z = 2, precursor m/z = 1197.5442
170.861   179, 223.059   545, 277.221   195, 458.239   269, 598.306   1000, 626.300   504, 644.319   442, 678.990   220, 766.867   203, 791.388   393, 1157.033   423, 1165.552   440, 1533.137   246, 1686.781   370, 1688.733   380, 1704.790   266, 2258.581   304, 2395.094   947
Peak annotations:
b6: 626.300
b16: 1686.781
y4-CH4SO: 458.239
y5-CH4SO: 644.319
y6-CH4SO: 791.388
y15-CH4SO: 1704.790
a6: 598.306
p-CH4SO²⁺: 1165.552
Best candidate: GAVNFHGGGYNNHTLFWNNM[+15.9949]K
Posterior probability: 0.60

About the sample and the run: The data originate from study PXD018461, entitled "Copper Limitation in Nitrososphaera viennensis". The sample material stems from Nitrososphaera viennensis EN76. Sample details: strain: EN76; material: cells; treatment: copper limitation (TETA chelator); time: 13 days; extract: TRIzol protein extract. Peptides were produced with trypsin as the protease. Acquisition instrument: Q Exactive Plus. These are deconvoluted peaks, so an ion of higher charge, the precursor included, can appear at its 1+ m/z.